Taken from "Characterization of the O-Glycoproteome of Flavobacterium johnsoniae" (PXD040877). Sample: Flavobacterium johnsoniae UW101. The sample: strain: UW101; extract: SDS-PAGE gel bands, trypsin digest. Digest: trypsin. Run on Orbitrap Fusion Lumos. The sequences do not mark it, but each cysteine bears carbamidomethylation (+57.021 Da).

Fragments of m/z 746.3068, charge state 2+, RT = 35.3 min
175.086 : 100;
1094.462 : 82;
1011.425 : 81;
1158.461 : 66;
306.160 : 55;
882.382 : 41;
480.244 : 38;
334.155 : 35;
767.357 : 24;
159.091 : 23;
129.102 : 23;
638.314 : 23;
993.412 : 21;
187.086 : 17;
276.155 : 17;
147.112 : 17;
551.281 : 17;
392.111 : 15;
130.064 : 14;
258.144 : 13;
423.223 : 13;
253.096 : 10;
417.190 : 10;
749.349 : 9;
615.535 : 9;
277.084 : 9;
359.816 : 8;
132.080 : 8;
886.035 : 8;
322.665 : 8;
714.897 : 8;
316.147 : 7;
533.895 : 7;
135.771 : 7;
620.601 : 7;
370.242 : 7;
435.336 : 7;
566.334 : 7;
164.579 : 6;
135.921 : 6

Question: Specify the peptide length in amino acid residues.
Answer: Residue count: 12.

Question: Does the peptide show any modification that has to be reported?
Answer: Yes. Reportable: oxidation on M3.

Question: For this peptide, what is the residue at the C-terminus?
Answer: Lysine, K.

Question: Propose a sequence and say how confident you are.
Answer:
  FWM[+15.9949]EDESAGFEK 99%

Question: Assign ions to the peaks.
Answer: 129.102 [y1-H2O]; 147.112 [y1]; 159.091 [W immonium]; 258.144 [y2-H2O]; 276.155 [y2]; 277.084 [M[+15.9949]E internal]; 306.160 [a2]; 316.147 [b2-H2O]; 334.155 [b2]; 392.111 [M[+15.9949]ED internal]; 417.190 [b3-CH4SO]; 423.223 [y3]; 480.244 [y4]; 551.281 [y5]; 638.314 [y6]; 749.349 [y7-H2O]; 767.357 [y7]; 882.382 [y8]; 993.412 [y9-H2O]; 1011.425 [y9]; 1094.462 [y10-CH4SO]; 1158.461 [y10]

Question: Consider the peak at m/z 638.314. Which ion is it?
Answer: At m/z 638.314 the ion is y6, which denotes the last 6 residues (SAGFEK), charge 1+.

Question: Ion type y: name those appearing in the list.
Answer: y1, y2, y3, y4, y5, y6, y7, y8, y9 and y10.